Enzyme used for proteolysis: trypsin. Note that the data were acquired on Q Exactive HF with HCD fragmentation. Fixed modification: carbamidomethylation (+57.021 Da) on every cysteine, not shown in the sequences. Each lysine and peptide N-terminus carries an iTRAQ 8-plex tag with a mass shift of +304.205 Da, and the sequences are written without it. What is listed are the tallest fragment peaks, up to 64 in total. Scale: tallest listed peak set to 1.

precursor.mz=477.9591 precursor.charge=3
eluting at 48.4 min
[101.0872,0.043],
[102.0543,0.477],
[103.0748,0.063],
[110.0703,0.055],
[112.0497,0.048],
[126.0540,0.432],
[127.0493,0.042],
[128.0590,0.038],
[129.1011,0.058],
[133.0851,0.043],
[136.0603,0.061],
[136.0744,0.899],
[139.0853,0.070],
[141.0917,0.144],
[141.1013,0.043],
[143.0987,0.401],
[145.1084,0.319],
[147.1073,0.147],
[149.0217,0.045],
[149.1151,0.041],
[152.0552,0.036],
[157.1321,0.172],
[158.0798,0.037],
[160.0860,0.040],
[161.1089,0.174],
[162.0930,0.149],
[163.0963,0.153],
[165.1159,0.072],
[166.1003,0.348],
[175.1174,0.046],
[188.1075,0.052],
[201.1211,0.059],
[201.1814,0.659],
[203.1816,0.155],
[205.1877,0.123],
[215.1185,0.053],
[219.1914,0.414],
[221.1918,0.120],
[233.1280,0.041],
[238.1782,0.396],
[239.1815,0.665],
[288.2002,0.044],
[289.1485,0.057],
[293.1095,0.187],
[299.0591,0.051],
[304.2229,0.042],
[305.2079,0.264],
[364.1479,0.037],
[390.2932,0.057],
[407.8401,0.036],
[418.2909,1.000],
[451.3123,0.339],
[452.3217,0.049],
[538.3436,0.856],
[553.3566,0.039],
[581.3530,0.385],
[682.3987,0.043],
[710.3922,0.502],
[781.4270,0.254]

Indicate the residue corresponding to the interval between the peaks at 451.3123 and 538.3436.
They sit 87.0313 apart, and that matches serine (S) (residue mass 87.0320).

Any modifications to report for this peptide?
The answer is no.

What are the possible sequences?
LYEAISK (99%)

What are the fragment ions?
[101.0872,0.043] [none],
[102.0543,0.477] [immonium E],
[103.0748,0.063] [none],
[110.0703,0.055] [none],
[112.0497,0.048] [none],
[126.0540,0.432] [none],
[127.0493,0.042] [none],
[128.0590,0.038] [none],
[129.1011,0.058] [none],
[133.0851,0.043] [none],
[136.0603,0.061] [none],
[136.0744,0.899] [immonium Y],
[139.0853,0.070] [none],
[141.0917,0.144] [none],
[141.1013,0.043] [none],
[143.0987,0.401] [none],
[145.1084,0.319] [none],
[147.1073,0.147] [none],
[149.0217,0.045] [none],
[149.1151,0.041] [none],
[152.0552,0.036] [none],
[157.1321,0.172] [none],
[158.0798,0.037] [none],
[160.0860,0.040] [none],
[161.1089,0.174] [none],
[162.0930,0.149] [none],
[163.0963,0.153] [none],
[165.1159,0.072] [none],
[166.1003,0.348] [none],
[175.1174,0.046] [none],
[188.1075,0.052] [none],
[201.1211,0.059] [none],
[201.1814,0.659] [none],
[203.1816,0.155] [none],
[205.1877,0.123] [none],
[215.1185,0.053] [none],
[219.1914,0.414] [none],
[221.1918,0.120] [none],
[233.1280,0.041] [none],
[238.1782,0.396] [none],
[239.1815,0.665] [none],
[288.2002,0.044] [none],
[289.1485,0.057] [none],
[293.1095,0.187] [none],
[299.0591,0.051] [none],
[304.2229,0.042] [none],
[305.2079,0.264] [cleaved tag],
[364.1479,0.037] [int(YEA)],
[390.2932,0.057] [a1],
[407.8401,0.036] [none],
[418.2909,1.000] [b1],
[451.3123,0.339] [y1],
[452.3217,0.049] [none],
[538.3436,0.856] [y2],
[553.3566,0.039] [a2],
[581.3530,0.385] [b2],
[682.3987,0.043] [a3],
[710.3922,0.502] [b3],
[781.4270,0.254] [b4]

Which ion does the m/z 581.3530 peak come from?
mz=581.3530; ion=b2; description=the first 2 residues (LY), charge 1+

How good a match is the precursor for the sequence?
The deviation from the calculated m/z of 477.9604 is -2.8 ppm.

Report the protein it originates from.
HDC01001 (Sfp26Ad, Q6IHT7), residues 35 to 41; number of other genes with the same peptide: 1.